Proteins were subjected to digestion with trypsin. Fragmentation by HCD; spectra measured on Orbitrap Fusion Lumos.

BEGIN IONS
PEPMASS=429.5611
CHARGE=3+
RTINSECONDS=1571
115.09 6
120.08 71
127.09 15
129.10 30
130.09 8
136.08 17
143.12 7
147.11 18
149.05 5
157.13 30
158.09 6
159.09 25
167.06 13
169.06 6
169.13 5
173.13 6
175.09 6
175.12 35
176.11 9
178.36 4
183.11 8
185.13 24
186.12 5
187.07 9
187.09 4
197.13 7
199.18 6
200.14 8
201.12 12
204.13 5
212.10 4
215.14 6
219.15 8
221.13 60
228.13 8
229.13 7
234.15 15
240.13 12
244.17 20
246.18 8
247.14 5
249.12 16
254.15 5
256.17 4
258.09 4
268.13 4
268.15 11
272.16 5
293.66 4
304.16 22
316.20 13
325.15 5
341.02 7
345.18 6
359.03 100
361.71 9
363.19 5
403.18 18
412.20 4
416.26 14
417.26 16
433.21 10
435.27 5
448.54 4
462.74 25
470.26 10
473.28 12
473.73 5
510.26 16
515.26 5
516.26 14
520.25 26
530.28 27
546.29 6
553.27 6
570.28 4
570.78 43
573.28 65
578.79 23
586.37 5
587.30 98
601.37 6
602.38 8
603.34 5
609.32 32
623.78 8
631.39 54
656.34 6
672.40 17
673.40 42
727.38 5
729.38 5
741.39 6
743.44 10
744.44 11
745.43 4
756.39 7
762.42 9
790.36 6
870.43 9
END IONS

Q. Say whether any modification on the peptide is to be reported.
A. No, none to report.

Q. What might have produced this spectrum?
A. INLRDELEER, 99%

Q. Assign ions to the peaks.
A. y1 at 175.12, y2 at 304.16, y3 at 433.21, y4 at 546.29, y6 at 790.36, y7++ at 473.73, y8++ at 530.28, y9++ at 587.30, b2 at 228.13, b6 at 741.39, y1-NH3 at 158.09, y9-NH3++ at 578.79, a2 at 200.14
Likely also present: TFVFESK (2+), giving y1 at 147.11, y2 at 234.15, b2 at 249.12, y3 at 363.19, y4 at 510.26, y5 at 609.32, y6 at 756.39